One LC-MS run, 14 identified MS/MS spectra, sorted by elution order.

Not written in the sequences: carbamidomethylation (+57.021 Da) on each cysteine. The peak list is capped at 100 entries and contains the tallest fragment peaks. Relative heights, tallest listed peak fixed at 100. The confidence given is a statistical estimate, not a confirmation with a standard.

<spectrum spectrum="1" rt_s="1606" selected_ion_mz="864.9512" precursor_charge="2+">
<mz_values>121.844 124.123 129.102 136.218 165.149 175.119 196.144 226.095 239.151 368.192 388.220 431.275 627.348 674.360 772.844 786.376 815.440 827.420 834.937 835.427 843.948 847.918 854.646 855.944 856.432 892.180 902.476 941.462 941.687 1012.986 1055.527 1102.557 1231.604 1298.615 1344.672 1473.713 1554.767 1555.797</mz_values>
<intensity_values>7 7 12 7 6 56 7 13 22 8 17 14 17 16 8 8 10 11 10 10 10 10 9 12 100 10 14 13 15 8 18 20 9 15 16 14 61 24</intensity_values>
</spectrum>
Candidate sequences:
1) VRELEAEVENEQKR (0.99)
Formula: C71H121N23O27
Explained intensity: 67%
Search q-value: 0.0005
Residues whose order the peaks leave open: V1-R2, A6-E7, V8-E9, N10-E11, Q12-K13
Assignments: 856.432: prec-NH3 2+; 1554.767: b13; 175.119: y1; 239.151: b2-NH3; 1102.557: y9; 1055.527: b9; 627.348: b5; 1344.672: y11; 674.360: y5; 1298.615: b11; 1473.713: y12; 902.476: y7; 431.275: y3; 855.944: prec-H2O 2+; 827.420: b7; 1231.604: y10; 368.192: b3-NH3; 786.376: y6-NH3

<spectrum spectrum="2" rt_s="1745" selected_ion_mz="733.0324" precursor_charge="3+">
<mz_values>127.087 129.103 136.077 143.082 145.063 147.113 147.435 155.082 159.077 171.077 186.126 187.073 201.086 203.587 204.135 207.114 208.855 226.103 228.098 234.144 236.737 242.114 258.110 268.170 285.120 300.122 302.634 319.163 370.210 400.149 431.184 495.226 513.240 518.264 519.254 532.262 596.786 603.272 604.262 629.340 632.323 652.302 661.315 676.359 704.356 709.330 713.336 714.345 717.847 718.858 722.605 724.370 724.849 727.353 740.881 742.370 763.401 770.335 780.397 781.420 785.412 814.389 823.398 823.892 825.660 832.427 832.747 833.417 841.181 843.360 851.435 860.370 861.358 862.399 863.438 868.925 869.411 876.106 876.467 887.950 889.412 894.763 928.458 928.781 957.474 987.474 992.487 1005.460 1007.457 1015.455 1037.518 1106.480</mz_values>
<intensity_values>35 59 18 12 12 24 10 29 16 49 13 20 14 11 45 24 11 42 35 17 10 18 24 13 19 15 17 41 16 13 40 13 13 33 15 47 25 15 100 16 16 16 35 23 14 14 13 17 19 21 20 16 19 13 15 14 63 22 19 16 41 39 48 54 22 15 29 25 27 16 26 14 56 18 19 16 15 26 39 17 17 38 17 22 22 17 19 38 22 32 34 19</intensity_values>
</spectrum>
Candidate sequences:
1) AYKRQSEEAEELSNTNLSK (0.99)
Formula: C91H149N27O36
Explained intensity: 22%
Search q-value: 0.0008
Residues whose order the peaks leave open: A1-E7, N14-T15, N16-L17
Assignments: 763.401: y7; 129.103: y1-H2O; 532.262: b9 2+; 876.467: y8; 661.315: b11 2+; 596.786: b10 2+; 207.114: a2; 147.113: y1; 676.359: y6; 992.487: b8; 863.438: b7; 717.847: b12 2+; 136.077: imm Y; 234.144: y2; 629.340: b5-H2O; 868.925: b15 2+; 652.302: b11-H2O 2+; 709.330: b12-NH3 2+; 727.353: prec-NH3 3+

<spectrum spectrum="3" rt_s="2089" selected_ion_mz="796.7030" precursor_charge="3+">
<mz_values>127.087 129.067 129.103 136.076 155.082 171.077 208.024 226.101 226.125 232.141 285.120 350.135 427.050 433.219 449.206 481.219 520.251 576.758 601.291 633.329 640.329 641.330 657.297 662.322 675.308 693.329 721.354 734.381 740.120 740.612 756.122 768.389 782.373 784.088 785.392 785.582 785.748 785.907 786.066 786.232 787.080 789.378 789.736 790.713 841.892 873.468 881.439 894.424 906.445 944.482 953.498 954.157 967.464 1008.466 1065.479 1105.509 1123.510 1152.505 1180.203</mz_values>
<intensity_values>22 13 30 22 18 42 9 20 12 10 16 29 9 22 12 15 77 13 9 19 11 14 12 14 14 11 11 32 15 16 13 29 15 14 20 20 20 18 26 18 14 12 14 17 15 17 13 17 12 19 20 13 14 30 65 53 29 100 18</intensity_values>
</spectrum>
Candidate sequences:
1) (ac)-SYGVKGGGSSGGSISGGGCTISGSGGR (0.90)
Formula: C94H154N32O39S
Explained intensity: 46%
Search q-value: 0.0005
Source protein: Keratin, type I cytoskeletal 15-like (LOC110074853, A0ABM5GRS4)
Residues: 2-28
Residues whose order the peaks leave open: S1-G3, K5-S13, G23-G25, G26-R27
Assignments: 1152.505: y13; 520.251: y6; 1065.479: y12; 1105.509: b13-H2O; 734.381: y8; 1008.466: y11; 1123.510: b13; 350.135: b3; 433.219: y5; 136.076: imm Y; 633.329: y7; 894.424: y9; 790.713: prec-H2O 3+; 481.219: b11-H2O 2+; 662.322: b15 2+; 576.758: y13 2+; 449.206: b4; 232.141: y2

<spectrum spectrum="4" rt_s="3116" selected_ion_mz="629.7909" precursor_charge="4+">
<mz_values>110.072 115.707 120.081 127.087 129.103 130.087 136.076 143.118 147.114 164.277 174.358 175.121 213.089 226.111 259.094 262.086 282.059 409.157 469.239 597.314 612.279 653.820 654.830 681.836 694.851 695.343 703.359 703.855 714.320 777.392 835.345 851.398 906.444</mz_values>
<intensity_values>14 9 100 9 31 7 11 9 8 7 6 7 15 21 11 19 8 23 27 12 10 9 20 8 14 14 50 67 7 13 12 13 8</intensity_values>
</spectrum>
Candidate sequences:
1) M(ox)NFPAEEEFPDLTKHNNHMAK (0.90)
Formula: C109H162N30O35S2
Explained intensity: 74%
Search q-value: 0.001
Source protein: Creatine kinase M-type (CKM, A0A6J0T6F6)
Residues: 12-32
Residues whose order the peaks leave open: M1-N2, P4-E7, E8-F9, L12-K14, H15-A20
Assignments: 120.081: imm F; 703.855: y12 2+ isotope; 703.359: y12 2+; 129.103: y1-H2O; 469.239: y12 3+; 409.157: b3; 654.830: y11 2+; 262.086: b2; 213.089: int PD; 110.072: imm H; 694.851: y12-NH3 2+; 851.398: y7; 835.345: b7; 597.314: y10 2+; 259.094: int EE; 147.114: y1; 130.087: y1-NH3

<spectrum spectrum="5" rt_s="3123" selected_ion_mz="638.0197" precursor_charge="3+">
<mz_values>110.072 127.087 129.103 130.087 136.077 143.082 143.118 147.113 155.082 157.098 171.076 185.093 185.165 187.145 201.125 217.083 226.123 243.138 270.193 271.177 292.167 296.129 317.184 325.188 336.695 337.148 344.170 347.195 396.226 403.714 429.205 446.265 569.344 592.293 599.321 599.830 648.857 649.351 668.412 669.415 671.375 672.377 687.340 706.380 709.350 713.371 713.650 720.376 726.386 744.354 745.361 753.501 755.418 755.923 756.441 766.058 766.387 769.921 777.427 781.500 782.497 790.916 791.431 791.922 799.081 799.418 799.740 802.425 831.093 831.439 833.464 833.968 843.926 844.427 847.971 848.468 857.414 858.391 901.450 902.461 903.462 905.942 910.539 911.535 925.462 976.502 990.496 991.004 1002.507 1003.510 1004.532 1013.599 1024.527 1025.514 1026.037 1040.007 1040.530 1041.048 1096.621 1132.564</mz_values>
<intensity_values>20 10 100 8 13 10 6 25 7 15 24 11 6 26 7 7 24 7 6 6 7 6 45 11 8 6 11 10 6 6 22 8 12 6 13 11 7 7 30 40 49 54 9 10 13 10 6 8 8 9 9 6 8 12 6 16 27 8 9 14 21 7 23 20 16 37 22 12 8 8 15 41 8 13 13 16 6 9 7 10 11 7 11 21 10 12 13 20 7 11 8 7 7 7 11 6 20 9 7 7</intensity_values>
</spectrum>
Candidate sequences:
1) AERIVVLETTEPQVAEK (0.90)
Formula: C83H142N22O29
Explained intensity: 23%
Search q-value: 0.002
Source protein: Titin (TTN, A0ABM5EUM0)
Residues whose order the peaks leave open: A1-V5, T9-E11, P12-Q13, A15-E16
Assignments: 129.103: y1-H2O; 671.375: y6; 668.412: b6; 147.113: y1; 848.468: y15-NH3 2+ isotope; 781.500: b7; 847.971: y15-NH3 2+; 569.344: b5; 910.539: b8; 347.195: y3; 713.371: y13-NH3 2+; 130.087: y1-NH3; 769.921: y14-NH3 2+; 446.265: y4; 1002.507: y9; 753.501: a7

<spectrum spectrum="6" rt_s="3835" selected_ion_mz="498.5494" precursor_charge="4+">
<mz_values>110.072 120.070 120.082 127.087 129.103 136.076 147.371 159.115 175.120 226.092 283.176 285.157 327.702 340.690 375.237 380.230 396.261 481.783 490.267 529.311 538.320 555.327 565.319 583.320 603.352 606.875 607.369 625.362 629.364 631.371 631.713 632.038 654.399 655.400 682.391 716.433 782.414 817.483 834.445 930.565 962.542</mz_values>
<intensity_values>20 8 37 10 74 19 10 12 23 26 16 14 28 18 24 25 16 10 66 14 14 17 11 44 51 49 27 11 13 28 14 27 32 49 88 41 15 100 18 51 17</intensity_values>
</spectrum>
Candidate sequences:
1) VSERPLPPGKITLLDVTR (0.99)
Formula: C89H155N25O26
Explained intensity: 58%
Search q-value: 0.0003
Residues whose order the peaks leave open: S2-P5, P8-K10, V16-T17
Assignments: 817.483: y7; 682.391: b6; 490.267: y4; 603.352: y5; 930.565: y8; 655.400: y12 2+; 606.875: y11 2+; 716.433: y6; 654.399: a6; 631.371: y17 3+; 380.230: int PPGK; 375.237: y3; 175.120: y1; 396.261: int PGKI; 283.176: int PGK; 285.157: b5 2+; 159.115: a2

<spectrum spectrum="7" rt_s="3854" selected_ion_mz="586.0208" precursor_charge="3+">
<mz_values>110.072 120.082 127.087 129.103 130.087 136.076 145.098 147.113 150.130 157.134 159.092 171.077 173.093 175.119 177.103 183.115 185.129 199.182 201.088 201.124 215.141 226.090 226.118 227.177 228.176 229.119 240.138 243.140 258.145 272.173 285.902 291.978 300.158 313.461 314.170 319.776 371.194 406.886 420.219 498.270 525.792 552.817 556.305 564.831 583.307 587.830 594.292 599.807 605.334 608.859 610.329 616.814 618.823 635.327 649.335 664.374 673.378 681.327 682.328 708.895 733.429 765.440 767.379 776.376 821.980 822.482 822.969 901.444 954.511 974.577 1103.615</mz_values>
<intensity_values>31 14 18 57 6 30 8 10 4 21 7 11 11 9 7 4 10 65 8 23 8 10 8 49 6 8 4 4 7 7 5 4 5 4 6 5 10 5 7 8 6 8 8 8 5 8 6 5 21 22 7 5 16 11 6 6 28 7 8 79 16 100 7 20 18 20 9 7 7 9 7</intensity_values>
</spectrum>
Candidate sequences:
1) ILLAELEQLKGKGTSR (0.99)
Formula: C77H138N22O24
Explained intensity: 51%
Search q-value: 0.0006
Source protein: Vimentin (VIM, A0A6J0UNM8)
Residues: 129-144
Residues whose order the peaks leave open: Q8-L9, G11-K12, G13-S15
Assignments: 765.440: y14 2+; 708.895: y13 2+; 199.182: a2; 227.177: b2; 673.378: y12 2+; 608.859: y11 2+; 157.134: int LA-CO; 605.334: y6; 822.482: y15 2+ isotope; 821.980: y15 2+; 733.429: y7; 173.093: int AE-CO; 371.194: int LEQ; 185.129: int LA; 974.577: y9; 175.119: y1; 201.088: int AE; 1103.615: y10; 420.219: y4; 664.374: y12-H2O 2+; 314.170: int LAE

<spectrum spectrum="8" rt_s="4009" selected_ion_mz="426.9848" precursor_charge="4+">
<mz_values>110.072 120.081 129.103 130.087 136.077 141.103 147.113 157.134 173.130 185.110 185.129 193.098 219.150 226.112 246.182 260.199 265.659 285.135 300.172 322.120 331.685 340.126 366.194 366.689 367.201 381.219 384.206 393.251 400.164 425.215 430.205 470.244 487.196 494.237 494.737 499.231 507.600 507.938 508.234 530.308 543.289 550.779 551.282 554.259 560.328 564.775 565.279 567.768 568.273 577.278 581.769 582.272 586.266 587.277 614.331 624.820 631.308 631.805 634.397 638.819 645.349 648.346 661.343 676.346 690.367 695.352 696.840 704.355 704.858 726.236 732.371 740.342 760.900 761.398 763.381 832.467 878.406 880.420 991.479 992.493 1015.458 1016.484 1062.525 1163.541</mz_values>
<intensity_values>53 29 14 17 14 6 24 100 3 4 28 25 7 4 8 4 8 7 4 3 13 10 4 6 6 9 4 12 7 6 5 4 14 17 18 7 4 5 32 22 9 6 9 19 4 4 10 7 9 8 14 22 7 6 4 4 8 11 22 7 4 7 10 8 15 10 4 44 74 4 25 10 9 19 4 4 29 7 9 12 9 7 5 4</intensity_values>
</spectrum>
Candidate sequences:
1) LALSARDFVSDHFVK (0.99)
Formula: C78H121N21O22
Explained intensity: 49%
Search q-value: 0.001
Residues whose order the peaks leave open: L1-A2, S4-V9, S10-D11
Assignments: 157.134: a2; 704.858: y12 2+ isotope; 110.072: imm H; 704.355: y12 2+; 120.081: imm F; 185.129: b2; 732.371: y6; 147.113: y1; 530.308: y4; 130.087: y1-NH3; 487.196: int SDHF; 129.103: y1-H2O; 393.251: y3; 340.126: int SDH; 695.352: y12-H2O 2+; 760.900: y13 2+; 265.659: y4 2+; 246.182: y2; 499.231: int DHFV; 400.164: int DHF; 366.689: y6 2+; 430.205: int SARD; 507.938: y13 3+ isotope; 384.206: int HFV; 507.600: y13 3+

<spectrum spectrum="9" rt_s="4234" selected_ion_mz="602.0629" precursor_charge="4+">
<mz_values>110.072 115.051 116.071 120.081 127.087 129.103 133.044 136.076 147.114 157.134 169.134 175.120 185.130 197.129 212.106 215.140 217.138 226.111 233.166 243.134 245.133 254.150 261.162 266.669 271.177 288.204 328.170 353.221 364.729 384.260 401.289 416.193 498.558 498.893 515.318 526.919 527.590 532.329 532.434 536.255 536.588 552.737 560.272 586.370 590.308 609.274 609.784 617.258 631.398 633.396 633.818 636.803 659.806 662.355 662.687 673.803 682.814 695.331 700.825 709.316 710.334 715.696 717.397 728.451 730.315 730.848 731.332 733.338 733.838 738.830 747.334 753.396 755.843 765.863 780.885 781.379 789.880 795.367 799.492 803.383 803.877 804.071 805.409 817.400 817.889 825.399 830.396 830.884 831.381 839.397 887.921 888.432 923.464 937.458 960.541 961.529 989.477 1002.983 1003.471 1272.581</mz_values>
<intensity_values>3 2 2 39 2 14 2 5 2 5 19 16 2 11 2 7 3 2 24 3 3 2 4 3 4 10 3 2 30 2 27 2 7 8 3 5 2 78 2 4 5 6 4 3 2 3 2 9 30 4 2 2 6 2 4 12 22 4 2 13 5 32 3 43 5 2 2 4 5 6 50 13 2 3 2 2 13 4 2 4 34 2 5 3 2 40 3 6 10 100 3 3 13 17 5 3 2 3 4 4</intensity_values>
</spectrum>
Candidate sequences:
1) FLCEYSRRHDELAPVMLLR (0.99)
Formula: C106H169N31O29S2
Explained intensity: 75%
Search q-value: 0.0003
Source protein: Alpha-fetoprotein-like (LOC110089918, A0A6J0V7Y0)
Residues: 357-375
Residues whose order the peaks leave open: E4-D10
Assignments: 839.397: b13 2+; 532.329: y4; 747.334: b11 2+; 728.451: y6; 120.081: imm F; 803.877: b12 2+; 715.696: y17 3+; 631.398: y5; 364.729: y6 2+; 401.289: y3; 233.166: a2; 682.814: b10 2+; 169.134: int PV-CO; 937.458: b15 2+; 175.120: y1; 753.396: y18 3+; 673.803: b10-H2O 2+; 197.129: int PV; 831.381: b13-NH3 2+ isotope; 288.204: y2; 498.893: b11 3+ isotope; 498.558: b11 3+; 215.140: int EL-CO; 830.884: b13-NH3 2+; 738.830: b11-NH3 2+; 136.076: imm Y; 536.588: b12 3+ isotope; 157.134: int LA-CO; 536.255: b12 3+; 271.177: y2-NH3; 261.162: b2; 795.367: b12-NH3 2+; 662.687: y16 3+ isotope; 217.138: int ML-CO; 830.396: b13-H2O 2+; 1002.983: b16 2+; 266.669: y4 2+; 110.072: imm H; 245.133: int ML; 328.170: int PVM; 887.921: b14 2+; 243.134: int EL; 799.492: y7; 662.355: y16 3+; 133.044: imm C(cam); 185.130: int LA; 384.260: y3-NH3

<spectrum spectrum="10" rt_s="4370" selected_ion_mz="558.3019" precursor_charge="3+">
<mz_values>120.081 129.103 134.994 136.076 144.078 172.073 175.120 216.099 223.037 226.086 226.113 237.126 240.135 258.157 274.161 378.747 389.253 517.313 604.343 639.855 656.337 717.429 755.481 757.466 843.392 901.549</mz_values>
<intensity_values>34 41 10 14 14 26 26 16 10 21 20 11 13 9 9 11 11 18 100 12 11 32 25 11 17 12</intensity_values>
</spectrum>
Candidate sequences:
1) QVDEKDQLISQLTR (0.90)
Formula: C70H121N21O26
Explained intensity: 43%
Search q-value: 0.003
Source protein: Myosin tail domain-containing protein (A0A803SV09)
Residues: 245-258
Residues whose order the peaks leave open: Q1-Q7, L12-T13
Assignments: 604.343: y5; 717.429: y6; 175.120: y1; 517.313: y4; 843.392: b7; 216.099: int SQ; 389.253: y3; 258.157: y2-H2O

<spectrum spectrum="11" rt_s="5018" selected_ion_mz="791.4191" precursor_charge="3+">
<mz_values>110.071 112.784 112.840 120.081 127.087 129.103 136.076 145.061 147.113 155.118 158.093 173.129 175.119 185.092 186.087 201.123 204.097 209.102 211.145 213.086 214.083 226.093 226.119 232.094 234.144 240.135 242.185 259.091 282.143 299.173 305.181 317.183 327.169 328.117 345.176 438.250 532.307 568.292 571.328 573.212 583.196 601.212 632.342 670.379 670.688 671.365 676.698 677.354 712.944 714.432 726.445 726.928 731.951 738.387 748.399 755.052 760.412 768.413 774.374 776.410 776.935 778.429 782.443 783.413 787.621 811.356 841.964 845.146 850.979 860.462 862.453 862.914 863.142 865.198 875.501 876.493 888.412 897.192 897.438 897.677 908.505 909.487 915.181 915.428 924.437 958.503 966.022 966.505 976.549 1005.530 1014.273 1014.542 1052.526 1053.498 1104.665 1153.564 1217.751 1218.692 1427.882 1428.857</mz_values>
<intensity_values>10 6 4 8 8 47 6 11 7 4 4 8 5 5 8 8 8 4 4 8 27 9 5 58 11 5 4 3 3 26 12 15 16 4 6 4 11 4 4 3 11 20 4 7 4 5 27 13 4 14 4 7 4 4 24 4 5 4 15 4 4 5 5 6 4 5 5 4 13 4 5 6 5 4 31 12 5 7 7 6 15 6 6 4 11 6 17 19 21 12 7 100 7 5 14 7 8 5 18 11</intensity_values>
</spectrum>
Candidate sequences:
1) SGSLPDDGSEPLLKTPFVNIASK (0.99)
Formula: C105H170N26O36
Explained intensity: 56%
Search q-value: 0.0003
Source protein: Glycogen debranching enzyme (AGL, A0A6J0UQ06)
Residues: 875-897
Residues whose order the peaks leave open: S1-G2, G8-E10, P11-K14, P16-V18, N19-I20
Assignments: 1014.542: y19 2+; 232.094: b3; 129.103: y1-H2O; 875.501: y8; 214.083: b3-H2O; 299.173: int NIA; 976.549: y9; 601.212: int PDDGSE; 1427.882: y13; 966.022: y18 2+; 327.169: b4-H2O; 908.505: y17 2+; 317.183: a4; 714.432: y13 2+; 850.979: y16 2+; 305.181: y3; 1005.530: y19-H2O 2+; 532.307: y5; 145.061: b2; 234.144: y2; 213.086: int PD; 201.123: y4-NH3 2+; 204.097: a3; 120.081: imm F; 147.113: y1; 345.176: b4; 862.914: b17-NH3 2+; 185.092: int PD-CO; 841.964: y16-H2O 2+; 242.185: int LK; 571.328: int PFVNI; 328.117: int PDD; 211.145: int LP; 438.250: y8 2+

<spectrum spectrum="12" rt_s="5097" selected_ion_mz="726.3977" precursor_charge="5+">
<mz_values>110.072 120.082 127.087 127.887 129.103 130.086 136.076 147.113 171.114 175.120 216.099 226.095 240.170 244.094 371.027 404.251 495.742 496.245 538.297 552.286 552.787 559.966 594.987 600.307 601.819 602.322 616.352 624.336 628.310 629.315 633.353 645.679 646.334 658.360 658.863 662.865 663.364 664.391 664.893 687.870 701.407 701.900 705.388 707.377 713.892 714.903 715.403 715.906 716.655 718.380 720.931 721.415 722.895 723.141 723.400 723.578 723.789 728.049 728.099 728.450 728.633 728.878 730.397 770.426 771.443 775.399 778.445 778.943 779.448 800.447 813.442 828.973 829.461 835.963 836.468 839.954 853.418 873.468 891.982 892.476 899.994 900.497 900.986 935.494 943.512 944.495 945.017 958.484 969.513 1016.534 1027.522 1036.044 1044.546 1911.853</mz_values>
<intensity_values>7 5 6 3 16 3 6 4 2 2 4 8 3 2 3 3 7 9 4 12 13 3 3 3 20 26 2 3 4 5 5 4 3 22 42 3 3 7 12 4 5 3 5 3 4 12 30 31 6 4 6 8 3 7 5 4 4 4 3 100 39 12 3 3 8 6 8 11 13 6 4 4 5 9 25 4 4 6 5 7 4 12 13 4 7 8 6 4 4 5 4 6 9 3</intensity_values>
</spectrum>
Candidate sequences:
1) REDQVPQHLVLLLGGSSQDDIGRPATVLQTSGIK (0.99)
Formula: C156H263N47O52
Explained intensity: 30%
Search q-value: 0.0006
Source protein: Collagen alpha-3(VI) chain isoform X2 (COL6A3, A0A6J0UD58)
Residues: 1540-1573
Residues whose order the peaks leave open: R1-V5, P6-Q7, G14-S16, G22-L28, Q29-T30, S31-I33
Assignments: 602.322: b10 2+ isotope; 658.360: b11 2+; 601.819: b10 2+; 129.103: y1-H2O; 552.787: b9 2+ isotope; 779.448: y15 2+ 2nd isotope; 552.286: b9 2+; 714.903: b12 2+; 778.943: y15 2+ isotope; 835.963: y16 2+; 496.245: b8 2+ isotope; 771.443: b13 2+; 778.445: y15 2+; 495.742: b8 2+; 110.072: imm H; 943.512: y18 2+; 664.391: y13 2+; 720.931: y14 2+; 633.353: y6; 853.418: b7; 147.113: y1; 899.994: y17 2+; 628.310: b5; 404.251: y4; 600.307: a5; 130.086: y1-NH3

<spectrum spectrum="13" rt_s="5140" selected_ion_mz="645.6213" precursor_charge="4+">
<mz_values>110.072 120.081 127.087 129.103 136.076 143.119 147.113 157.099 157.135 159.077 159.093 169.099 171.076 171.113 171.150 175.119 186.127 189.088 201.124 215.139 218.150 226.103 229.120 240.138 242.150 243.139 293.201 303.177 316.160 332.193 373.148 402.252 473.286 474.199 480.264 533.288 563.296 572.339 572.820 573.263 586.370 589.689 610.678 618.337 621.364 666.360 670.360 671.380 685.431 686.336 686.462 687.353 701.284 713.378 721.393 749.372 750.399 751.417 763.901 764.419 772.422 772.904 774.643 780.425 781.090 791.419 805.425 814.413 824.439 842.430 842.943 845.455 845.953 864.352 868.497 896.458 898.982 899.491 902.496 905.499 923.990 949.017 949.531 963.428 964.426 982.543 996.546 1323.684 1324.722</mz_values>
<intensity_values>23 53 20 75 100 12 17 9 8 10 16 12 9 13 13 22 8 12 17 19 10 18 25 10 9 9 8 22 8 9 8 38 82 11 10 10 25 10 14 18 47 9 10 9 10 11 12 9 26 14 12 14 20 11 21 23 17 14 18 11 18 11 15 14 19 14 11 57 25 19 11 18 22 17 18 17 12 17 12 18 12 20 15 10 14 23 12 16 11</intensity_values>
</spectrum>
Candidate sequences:
1) SRDDVLQPALEVKSSGIVVLAVGAR (0.90)
Formula: C112H195N33O36
Explained intensity: 22%
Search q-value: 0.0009
Source protein: Collagen alpha-3(VI) chain isoform X2 (COL6A3, A0A6J0UD58)
Residues: 560-584
Residues whose order the peaks leave open: S1-D4, P8-V12, K13-V18, G23-A24
Assignments: 473.286: y5; 814.413: b7; 586.370: y6; 402.252: y4; 685.431: y7; 175.119: y1; 303.177: y3; 573.263: b5; 1323.684: b12; 686.336: b6; 474.199: b4

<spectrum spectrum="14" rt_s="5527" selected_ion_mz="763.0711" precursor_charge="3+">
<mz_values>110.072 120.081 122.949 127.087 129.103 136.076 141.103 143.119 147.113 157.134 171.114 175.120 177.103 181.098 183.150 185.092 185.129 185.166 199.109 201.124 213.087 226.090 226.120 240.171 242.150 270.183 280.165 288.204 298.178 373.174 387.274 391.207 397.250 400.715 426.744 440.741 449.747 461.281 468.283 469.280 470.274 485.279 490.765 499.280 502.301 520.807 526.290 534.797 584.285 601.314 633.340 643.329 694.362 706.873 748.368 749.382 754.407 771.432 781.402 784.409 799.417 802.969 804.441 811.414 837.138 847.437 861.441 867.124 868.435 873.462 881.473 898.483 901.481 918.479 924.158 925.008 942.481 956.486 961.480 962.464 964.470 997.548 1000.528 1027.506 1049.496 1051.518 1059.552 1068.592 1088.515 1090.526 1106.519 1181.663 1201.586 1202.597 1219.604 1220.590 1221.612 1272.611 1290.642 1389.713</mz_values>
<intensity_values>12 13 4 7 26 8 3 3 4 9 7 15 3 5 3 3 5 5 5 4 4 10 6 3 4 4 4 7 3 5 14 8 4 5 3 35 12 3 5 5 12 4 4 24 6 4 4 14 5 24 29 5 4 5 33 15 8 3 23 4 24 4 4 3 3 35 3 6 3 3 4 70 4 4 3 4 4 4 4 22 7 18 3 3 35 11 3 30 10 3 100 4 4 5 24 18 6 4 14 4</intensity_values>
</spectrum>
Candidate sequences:
1) KQNVMPTVVALGSDVDMDVLR (0.99)
Formula: C97H167N27O32S2
Explained intensity: 71%
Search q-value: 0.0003
Source protein: Collagen alpha-2(VI) chain isoform X1 (COL6A2, A0A6J0VF06)
Residues: 965-985
Residues whose order the peaks leave open: K1-V4, P6-T7
Assignments: 1106.519: y10; 898.483: b8; 847.437: y7; 1049.496: y9; 440.741: b8-H2O 2+; 748.368: y6; 1068.592: b10; 633.340: y5; 799.417: b7; 499.280: b9 2+; 601.314: b5; 1219.604: y11; 781.402: b7-H2O; 962.464: y8; 997.548: b9; 175.120: y1; 387.274: y3; 1290.642: y12; 534.797: b10 2+; 470.274: b4; 449.747: b8 2+; 1088.515: y10-H2O; 157.134: int AL-CO; 391.207: b7-H2O 2+; 171.114: int VA; 288.204: y2; 502.301: y4; 185.129: int AL; 468.283: int PTVVA; 584.285: b5-NH3; 199.109: int PT; 181.098: int PT-H2O; 373.174: int LGSD; 1202.597: y11-H2O isotope; 485.279: y4-NH3; 1389.713: y13; 242.150: int ALG; 270.183: int VVA; 280.165: int PTV-H2O; 526.290: b10-NH3 2+; 201.124: int TV; 490.765: b9-NH3 2+; 1201.586: y11-H2O; 177.103: b3-H2O 2+; 298.178: int PTV; 143.119: int VA-CO

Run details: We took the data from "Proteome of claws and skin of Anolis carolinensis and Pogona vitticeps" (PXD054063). Species listed for the study: Anolis carolinensis and Pogona vitticeps. Sample conditions: material: back skin. Peptides were produced with trypsin as the protease. Spectra from Orbitrap Exploris 480, fragmentation method HCD.